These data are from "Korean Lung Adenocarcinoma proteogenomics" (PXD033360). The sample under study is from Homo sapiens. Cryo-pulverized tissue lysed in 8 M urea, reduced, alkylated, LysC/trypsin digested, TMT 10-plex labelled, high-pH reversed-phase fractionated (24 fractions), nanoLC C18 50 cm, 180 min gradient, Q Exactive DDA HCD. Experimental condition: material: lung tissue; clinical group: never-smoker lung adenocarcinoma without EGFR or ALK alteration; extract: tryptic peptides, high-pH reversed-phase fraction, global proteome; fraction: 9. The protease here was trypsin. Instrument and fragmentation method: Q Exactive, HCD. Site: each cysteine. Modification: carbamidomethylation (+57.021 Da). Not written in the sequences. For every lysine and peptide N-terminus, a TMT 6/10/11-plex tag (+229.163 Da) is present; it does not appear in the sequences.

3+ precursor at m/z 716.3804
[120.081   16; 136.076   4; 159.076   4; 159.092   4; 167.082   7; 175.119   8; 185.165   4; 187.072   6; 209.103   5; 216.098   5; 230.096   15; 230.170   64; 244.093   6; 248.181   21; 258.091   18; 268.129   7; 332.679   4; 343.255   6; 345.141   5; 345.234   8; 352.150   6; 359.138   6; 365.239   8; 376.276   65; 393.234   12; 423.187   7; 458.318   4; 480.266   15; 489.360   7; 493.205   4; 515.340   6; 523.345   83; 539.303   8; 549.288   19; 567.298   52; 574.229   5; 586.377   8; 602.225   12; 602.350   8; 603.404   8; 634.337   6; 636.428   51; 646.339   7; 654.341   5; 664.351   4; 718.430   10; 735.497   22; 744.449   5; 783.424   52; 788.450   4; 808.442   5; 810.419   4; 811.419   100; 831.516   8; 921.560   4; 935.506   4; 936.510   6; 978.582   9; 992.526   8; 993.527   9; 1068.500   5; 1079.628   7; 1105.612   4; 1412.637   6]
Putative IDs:
1. YSSPFPCTGGEVIFK, 99%
Mods: only the fixed ones; Chemical formula: C94[13C]8H153N19[15N]2O27S; Calculated mass: 2146.1175 Da; Bonds covered: 12 of 14; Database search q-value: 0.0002; Organism: Homo sapiens; Measured neutral mass: 2146.119 Da; Order taken from the database: P6-C7, G10-E11
Ions assigned: 120.08 [imm(F)], 136.08 [imm(Y)], 159.08 [internal TG], 187.07 [internal GE], 216.10 [internal TGG], 230.10 [internal PC-CO], 230.17 [tag ion], 244.09 [internal GGE], 258.09 [internal PC], 345.14 [internal TGGE], 359.14 [internal PCT], 365.24 [a1], 376.28 [y1], 393.23 [b1], 480.27 [b2], 523.35 [y2], 539.30 [a3], 549.29 [b3-H2O], 567.30 [b3], 602.23 [internal PCTGGE], 636.43 [y3], 646.34 [b4-H2O], 664.35 [b4], 735.50 [y4], 783.42 [a5], 811.42 [b5], 921.56 [y6], 978.58 [y7], 1068.50 [b7], 1079.63 [y8], 1412.64 [b11]